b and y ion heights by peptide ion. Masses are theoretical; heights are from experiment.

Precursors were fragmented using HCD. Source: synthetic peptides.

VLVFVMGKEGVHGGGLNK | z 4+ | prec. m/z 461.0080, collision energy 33
147.113	210 y1
213.160	640 b2
261.156	220 y2
312.228	30 b3
341.685	160 y7^2
419.730	20 y9^2
428.556	80 y13^3
431.261	30 y4
461.578	100 y14^3
484.251	70 y10^2
488.283	100 y5
510.601	90 y15^3
545.304	500 y6
548.299	170 y11^2
576.810	710 y12^2
642.330	1000 y13^2
682.363	360 y7
691.864	370 y14^2
765.398	230 y15^2
781.432	70 y8
838.453	330 y9
967.496	330 y10
1095.591	20 y11
1152.612	180 y12
1283.652	40 y13

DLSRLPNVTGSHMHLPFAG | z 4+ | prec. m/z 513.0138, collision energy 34
147.076	1000 y2
229.118	587 b2
236.629	62 b4^2
293.171	50 b5^2
294.145	125 y3
341.698	75 b6^2
391.198	675 y4
398.719	88 b7^2
448.253	88 b8^2
455.224	38 y8^2
472.251	300 b4
498.777	50 b9^2
504.282	100 y5
515.925	200 b14^3
527.250	25 y10^2
553.619	137 b15^3
577.774	88 y11^2
585.336	312 b5
585.970	62 b16^3
607.646	150 y17^3
627.308	25 y12^2
634.993	25 b17^3
639.333	125 b12^2
641.341	25 y6
645.340	462 y18^3
684.330	12 y13^2
704.854	175 b13^2
773.383	837 b14^2
796.431	262 b7
829.925	438 b15^2
895.500	50 b8
996.547	12 b9
1053.493	25 y10
1140.601	12 b11
1154.541	25 y11

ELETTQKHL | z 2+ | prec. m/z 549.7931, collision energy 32
132.102	70 y1
243.134	560 b2
269.161	950 y2
313.685	50 y5^2
364.208	240 y6^2
372.177	130 b3
397.256	300 y3
428.730	370 y7^2
484.246	250 b8^2
485.272	320 y8^2
525.314	240 y4
626.362	610 y5
727.410	1000 y6
856.452	980 y7
967.484	30 b8
969.536	50 y8

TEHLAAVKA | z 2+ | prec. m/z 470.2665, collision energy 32
90.055	800 y1
218.150	700 y2
231.098	160 b2
286.692	370 y6^2
317.218	90 y3
355.221	590 y7^2
368.156	660 b3
388.255	290 y4
419.743	50 y8^2
459.293	340 y5
481.241	340 b4
552.278	480 b5
572.377	1000 y6
623.315	1000 b6
709.436	270 y7
722.383	320 b7

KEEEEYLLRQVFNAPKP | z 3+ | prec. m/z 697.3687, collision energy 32
116.071	1000 y1
171.113	50 y3^2
244.166	225 y2
258.145	125 b2
341.218	275 y3
387.187	75 b3
412.255	75 y4
516.230	25 b4
526.298	50 y5
595.806	75 b9^2
645.273	75 b5
659.836	200 b10^2
673.367	100 y6
709.370	450 b11^2
723.417	50 y12^2
782.904	300 b12^2
787.938	75 y13^2
808.336	75 b6
839.925	750 b13^2
852.459	100 y14^2
875.444	650 b14^2
900.494	25 y8
916.981	225 y15^2
921.420	50 b7
923.970	25 b15^2
981.502	300 y16^2
988.018	50 b16^2

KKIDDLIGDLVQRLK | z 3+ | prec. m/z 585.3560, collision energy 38
129.102	720 b2^2
147.113	120 y1
257.197	160 b2
260.197	60 y2
272.682	30 y4^2
300.671	60 b5^2
322.216	120 y5^2
357.213	160 b6^2
370.281	120 b3
378.758	170 y6^2
413.755	20 b7^2
436.272	70 y7^2
464.782	130 y8^2
485.308	100 b4
499.779	120 b9^2
521.324	100 y9^2
544.357	790 y4
556.322	10 b10^2
577.866	40 y10^2
600.335	240 b5
635.380	40 y11^2
643.425	680 y5
692.893	70 y12^2
713.419	620 b6
747.936	20 b13^2
749.435	110 y13^2
756.509	430 y6
804.478	20 b14^2
813.483	90 y14^2
826.503	80 b7
871.536	190 y7
883.525	20 b8
928.557	1000 y8
998.552	190 b9
1041.641	180 y9
1111.636	50 b10
1154.726	30 y10
1269.753	20 y11
1384.779	50 y12
1497.864	10 y13

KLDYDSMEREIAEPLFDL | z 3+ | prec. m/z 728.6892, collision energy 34
132.102	440 y1
242.186	80 b2
247.129	750 y2
357.213	120 b3
394.197	110 y3
520.277	30 b4
569.763	20 b9^2
604.334	130 y5
634.285	150 b10^2
635.304	110 b5
690.827	220 b11^2
722.336	10 b6
726.345	320 b12^2
790.867	1000 b13^2
839.393	410 b14^2
895.935	290 b15^2
969.469	40 b16^2
1026.983	50 b17^2
1028.483	10 y17^2
1267.562	10 b10

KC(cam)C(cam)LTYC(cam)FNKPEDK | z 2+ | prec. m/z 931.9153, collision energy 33
147.113	70 y1
262.140	360 y2
289.133	190 b2
391.182	70 y3
449.164	70 b3
488.235	1000 y4
562.248	70 b4
616.330	160 y5
663.295	60 b5
730.373	90 y6
736.828	10 b11^2
787.853	20 y12^2
826.359	60 b6
858.863	60 b13^2
867.868	80 y13^2
877.441	90 y7
986.389	40 b7
1037.472	90 y8
1133.458	40 b8
1200.535	70 y9
1247.501	40 b9
1301.583	90 y10
1375.596	40 b10
1414.667	20 y11

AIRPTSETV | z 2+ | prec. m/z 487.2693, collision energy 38
118.086	470 y1
185.128	70 b2
219.134	450 y2
341.230	510 b3
539.330	170 b5
626.362	310 b6
755.405	1000 b7
789.410	50 y7
856.452	130 b8

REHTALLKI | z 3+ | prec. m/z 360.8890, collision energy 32
132.102	596 y1
212.109	562 b3^2
260.197	787 y2
262.632	832 b4^2
286.151	663 b2
298.151	809 b5^2
354.693	180 b6^2
373.281	202 y3
411.235	22 b7^2
423.210	1000 b3
475.283	67 b8^2
486.365	67 y4
524.258	135 b4
557.402	90 y5
595.295	978 b5
658.450	22 y6
708.379	820 b6
821.463	146 b7

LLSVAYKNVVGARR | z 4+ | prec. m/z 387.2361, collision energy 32
175.119	150 y1
227.175	40 b2
279.677	20 y5^2
329.211	20 y6^2
354.877	50 y9^3
378.556	180 y10^3
386.233	150 y7^2
402.257	20 y3
411.579	100 y11^3
440.590	150 y12^3
450.280	270 y8^2
459.279	50 y4
478.284	40 y13^3
531.812	350 y9^2
558.347	50 y5
567.331	1000 y10^2
608.358	20 b12^2
616.865	160 y11^2
657.415	10 y6
660.381	220 y12^2
771.458	20 y7

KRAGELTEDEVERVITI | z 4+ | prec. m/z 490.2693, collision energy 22
132.102	360 y1
233.150	330 y2
378.722	30 b7^2
415.261	20 y7^2
443.243	70 b8^2
500.757	160 b9^2
505.258	270 b13^3
538.281	790 b14^3
565.278	360 b10^2
575.976	500 b15^3
609.658	1000 b16^3
610.658	60 y16^3
614.812	80 b11^2
679.333	10 b12^2
730.446	110 y6
757.384	60 b13^2
806.918	410 b14^2
829.514	20 y7
863.460	110 b15^2

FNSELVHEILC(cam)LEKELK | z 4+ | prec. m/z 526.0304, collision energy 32
147.113	409 y1
260.197	636 y2
262.119	364 b2
380.234	45 y6^2
389.239	91 y3
460.250	182 y7^2
471.259	295 y11^3
504.281	91 y12^3
516.792	114 y8^2
517.334	159 y4
541.976	273 y13^3
573.334	68 y9^2
584.990	91 y14^3
614.001	750 y15^3
637.855	273 y10^2
652.015	205 y16^3
706.384	1000 y11^2
755.919	455 y12^2
759.461	341 y6
812.461	432 y13^2
876.982	182 y14^2
919.492	364 y7
920.498	273 y15^2
1032.576	159 y8
1145.660	91 y9
1274.702	91 y10